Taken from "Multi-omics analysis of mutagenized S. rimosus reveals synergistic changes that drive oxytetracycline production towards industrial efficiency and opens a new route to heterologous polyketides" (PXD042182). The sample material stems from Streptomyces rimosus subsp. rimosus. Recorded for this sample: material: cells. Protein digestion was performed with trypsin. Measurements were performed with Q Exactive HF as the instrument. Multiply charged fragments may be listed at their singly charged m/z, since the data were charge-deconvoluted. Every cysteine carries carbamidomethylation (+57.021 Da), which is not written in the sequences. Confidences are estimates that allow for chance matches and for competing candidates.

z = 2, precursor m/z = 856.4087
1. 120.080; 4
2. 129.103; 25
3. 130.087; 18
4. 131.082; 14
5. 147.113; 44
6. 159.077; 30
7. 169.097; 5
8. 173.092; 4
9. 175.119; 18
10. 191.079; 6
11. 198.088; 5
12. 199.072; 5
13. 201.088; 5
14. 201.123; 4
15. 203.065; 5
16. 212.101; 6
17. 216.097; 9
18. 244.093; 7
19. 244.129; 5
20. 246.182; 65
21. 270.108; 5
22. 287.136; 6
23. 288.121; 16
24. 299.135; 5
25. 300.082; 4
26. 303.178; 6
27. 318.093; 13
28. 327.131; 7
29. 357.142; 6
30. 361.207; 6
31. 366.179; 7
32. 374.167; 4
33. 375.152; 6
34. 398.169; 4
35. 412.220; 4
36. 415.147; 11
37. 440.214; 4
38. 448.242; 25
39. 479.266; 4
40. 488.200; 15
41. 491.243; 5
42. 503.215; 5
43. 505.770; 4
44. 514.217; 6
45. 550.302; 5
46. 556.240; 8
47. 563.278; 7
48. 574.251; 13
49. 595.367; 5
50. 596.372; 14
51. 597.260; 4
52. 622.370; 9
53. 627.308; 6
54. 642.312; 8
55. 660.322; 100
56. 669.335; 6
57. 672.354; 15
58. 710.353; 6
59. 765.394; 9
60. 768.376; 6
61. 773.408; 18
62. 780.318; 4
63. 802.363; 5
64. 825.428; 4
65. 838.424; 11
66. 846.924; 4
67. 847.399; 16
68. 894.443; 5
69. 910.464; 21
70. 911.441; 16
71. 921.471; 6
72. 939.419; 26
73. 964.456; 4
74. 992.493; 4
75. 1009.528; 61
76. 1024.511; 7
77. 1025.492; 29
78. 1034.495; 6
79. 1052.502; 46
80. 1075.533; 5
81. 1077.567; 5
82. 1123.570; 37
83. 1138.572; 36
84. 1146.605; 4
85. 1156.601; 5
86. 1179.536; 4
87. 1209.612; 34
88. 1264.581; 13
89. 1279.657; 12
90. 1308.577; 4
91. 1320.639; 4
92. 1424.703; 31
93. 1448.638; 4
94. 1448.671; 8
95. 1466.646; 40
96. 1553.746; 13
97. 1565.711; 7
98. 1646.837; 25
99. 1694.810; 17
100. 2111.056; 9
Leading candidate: SAESQALDHLPDSDVK (very high, 99%)
Mods: none
Precursor error: -1.9 ppm
From protein: RNA polymerase sigma factor (sigR, A0ABY3YZK6)
Position in protein: 186-201
Neutral mass: 1710.803 Da
Order taken from the database: S1-A2, P11-D12
Fragment matches:
y1: 147.113
y2: 246.182
y3: 361.207
y4: 448.242
y6: 660.322
y7: 773.408
y8: 910.464
y9: 1025.492
y10: 1138.572
y11: 1209.612
y12²⁺: 669.335
y13: 1424.703
y14: 1553.746
b2: 159.077
b3: 288.121
b4: 375.152
b5: 503.215
b6: 574.251
b8: 802.363
b9: 939.419
b10: 1052.502
b12: 1264.581
b14: 1466.646
b15: 1565.711
y1-H2O: 129.103
y1-NH3: 130.087
y6-H2O: 642.312
y12-NH3: 1320.639
y14-H2O²⁺: 768.376
b3-H2O: 270.108
b4-H2O: 357.142
b6-H2O: 556.240
b10-H2O: 1034.495
b14-H2O: 1448.638
a2: 131.082
a10: 1024.511
precursor-H2O²⁺: 847.399
int(AE-CO): 173.092
int(SQ-H2O): 198.088
int(AE): 201.088
int(DS): 203.065
int(SQ): 216.097
int(SQA): 287.136
int(DSD-H2O): 300.082
int(DSD): 318.093
int(LDH): 366.179
int(PDSD): 415.147
int(PDSDV): 514.217